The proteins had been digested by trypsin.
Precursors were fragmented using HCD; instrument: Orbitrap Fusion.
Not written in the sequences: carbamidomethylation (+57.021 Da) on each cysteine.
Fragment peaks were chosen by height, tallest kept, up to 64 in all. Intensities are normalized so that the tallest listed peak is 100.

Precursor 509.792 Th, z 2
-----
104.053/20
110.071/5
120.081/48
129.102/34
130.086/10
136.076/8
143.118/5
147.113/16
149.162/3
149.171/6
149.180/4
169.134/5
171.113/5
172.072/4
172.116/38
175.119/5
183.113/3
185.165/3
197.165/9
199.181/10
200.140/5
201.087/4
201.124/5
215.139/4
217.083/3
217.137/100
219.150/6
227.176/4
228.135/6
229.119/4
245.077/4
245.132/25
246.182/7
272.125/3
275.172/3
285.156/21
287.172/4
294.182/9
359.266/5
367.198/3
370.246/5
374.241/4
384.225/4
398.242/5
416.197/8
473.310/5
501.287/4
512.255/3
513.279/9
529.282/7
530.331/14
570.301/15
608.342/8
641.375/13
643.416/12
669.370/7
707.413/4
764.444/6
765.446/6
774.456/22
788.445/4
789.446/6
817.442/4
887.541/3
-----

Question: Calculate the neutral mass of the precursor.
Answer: (m/z − 1.00728) × 2 = 1017.569 Da.

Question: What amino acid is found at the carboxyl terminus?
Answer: It is lysine (K).

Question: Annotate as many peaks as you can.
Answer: y1 at 147.113, y2 at 246.182, y3 at 359.266, y4 at 473.310, y5 at 530.331, y6 at 643.416, y7 at 774.456, y8 at 887.541, b2 at 245.132, y1-18 at 129.102, y1-17 at 130.086, a2 at 217.137, internal IGN at 285.156, internal GNLV at 384.225, internal IGNL at 398.242, internal MIGN at 416.197, M immonium at 104.053

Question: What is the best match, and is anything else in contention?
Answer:
* MIMIGNLVK	99%

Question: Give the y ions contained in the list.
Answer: y1, y2, y3, y4, y5, y6, y7 and y8.

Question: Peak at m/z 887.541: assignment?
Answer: m/z 887.541 is labelled y8, which refers to the last 8 residues (IMIGNLVK), charge 1+.

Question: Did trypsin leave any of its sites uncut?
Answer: No missed sites.

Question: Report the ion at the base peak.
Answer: The signal at m/z 217.137 is annotated a2: the first 2 residues (MI), charge 1+, minus CO.